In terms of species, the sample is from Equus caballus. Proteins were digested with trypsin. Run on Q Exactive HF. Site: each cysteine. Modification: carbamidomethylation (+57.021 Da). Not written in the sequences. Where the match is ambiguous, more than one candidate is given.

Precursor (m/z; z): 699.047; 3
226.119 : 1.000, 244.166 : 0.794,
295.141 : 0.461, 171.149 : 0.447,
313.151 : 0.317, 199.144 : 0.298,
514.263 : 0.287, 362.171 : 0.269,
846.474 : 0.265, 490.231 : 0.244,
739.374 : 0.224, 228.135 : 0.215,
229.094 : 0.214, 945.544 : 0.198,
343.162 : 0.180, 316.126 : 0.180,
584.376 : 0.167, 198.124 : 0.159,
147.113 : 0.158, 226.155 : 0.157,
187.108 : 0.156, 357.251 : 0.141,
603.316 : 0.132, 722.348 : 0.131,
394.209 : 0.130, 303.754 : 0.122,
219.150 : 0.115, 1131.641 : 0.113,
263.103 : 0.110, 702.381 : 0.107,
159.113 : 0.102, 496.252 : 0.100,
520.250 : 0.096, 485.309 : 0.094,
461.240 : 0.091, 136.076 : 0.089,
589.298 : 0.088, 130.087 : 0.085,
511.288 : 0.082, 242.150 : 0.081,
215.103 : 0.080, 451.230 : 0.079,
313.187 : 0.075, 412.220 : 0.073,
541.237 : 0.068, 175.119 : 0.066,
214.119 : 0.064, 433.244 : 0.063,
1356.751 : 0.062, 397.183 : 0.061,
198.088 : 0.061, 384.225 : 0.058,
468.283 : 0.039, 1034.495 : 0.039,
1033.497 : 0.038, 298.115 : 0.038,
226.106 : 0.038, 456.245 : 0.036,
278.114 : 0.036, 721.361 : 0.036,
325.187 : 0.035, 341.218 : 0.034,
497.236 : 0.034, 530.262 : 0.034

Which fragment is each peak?
147.113 = y1+ +K, 244.166 = y2+ +P, 357.251 = y3+ +I, 485.309 = y4+ +Q, 584.376 = y5+ +V, 846.474 = y7+ +FD, 945.544 = y8+ +V, 1131.641 = y10+ +SV, 1356.751 = y12+ +PQ, 199.144 = b2+ +VV, 313.187 = b3+ +N, 514.263 = b5+ +NS, 739.374 = b7+ +PQ, 130.087 = y1-NH3+, 226.155 = y2-H2O+, 468.283 = y4-NH3+, 496.252 = b5-H2O+, 497.236 = b5-NH3+, 721.361 = b7-H2O+, 722.348 = b7-NH3+, 1034.495 = b10-NH3+, 171.149 = a2+, 295.141 = internal SPQ-H2O, 298.115 = internal NNS-H2O, 313.151 = internal SPQ, 316.126 = internal NNS, 341.218 = internal VQI, 343.162 = internal DVQ, 362.171 = internal VFD, 412.220 = internal PQSV, 433.244 = internal SVVF, 451.230 = internal PQPQ, 456.245 = internal DVQI, 461.240 = internal VVFD, 490.231 = internal FDVQ, 511.288 = internal PQSVV

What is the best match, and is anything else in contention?
VVNNSPQPQSVVFDVQIPK (99%)

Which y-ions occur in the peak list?
y1, y2, y3, y4, y5, y7, y8, y10 and y12.

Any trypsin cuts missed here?
Zero.

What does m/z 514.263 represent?
The ion b5+ accounts for m/z 514.263: the first 5 residues (VVNNS), charge 1+.